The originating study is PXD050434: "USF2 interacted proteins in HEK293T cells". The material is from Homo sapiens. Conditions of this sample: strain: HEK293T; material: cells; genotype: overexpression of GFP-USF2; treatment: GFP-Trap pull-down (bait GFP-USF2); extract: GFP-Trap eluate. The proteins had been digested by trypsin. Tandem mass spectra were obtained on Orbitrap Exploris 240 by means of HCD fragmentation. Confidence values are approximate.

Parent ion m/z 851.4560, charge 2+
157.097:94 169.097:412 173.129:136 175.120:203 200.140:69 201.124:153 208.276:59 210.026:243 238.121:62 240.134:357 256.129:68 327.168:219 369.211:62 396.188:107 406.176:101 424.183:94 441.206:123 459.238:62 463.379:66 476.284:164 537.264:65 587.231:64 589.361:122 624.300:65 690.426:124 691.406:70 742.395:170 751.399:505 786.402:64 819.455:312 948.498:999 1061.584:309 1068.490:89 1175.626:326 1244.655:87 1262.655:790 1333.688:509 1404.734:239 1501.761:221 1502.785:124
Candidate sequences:
  ISPAASNIEETLSTLR: 99%
PTMs: none | Calculated monoisotopic mass: 1700.8945 Da | Error: +1.7 ppm | Explained intensity: 83% | Protein: Kinesin-like protein KIF14 (KIF14, Q15058) | Location: 678-693 | Species: Homo sapiens | Measured neutral mass: 1700.897 Da
Matched peaks:
  948.50 y8+
  1262.66 y11+
  1333.69 y12+
  751.40 y14++
  169.10 int(PA)
  240.13 int(PAA)
  1175.63 y10+
  819.46 y7+
  1061.58 y9+
  1404.73 y13+
  1501.76 y14+
  327.17 int(SPAA)
  175.12 y1+
  742.40 y14-H2O++
  476.28 y4+
  201.12 b2+
  173.13 a2+
  690.43 y6+
  441.21 int(PAASN)
  589.36 y5+
  1244.66 y11-H2O+
  256.13 int(SPA)
  624.30 b7-NH3+
  786.40 y15-NH3++
  369.21 b4+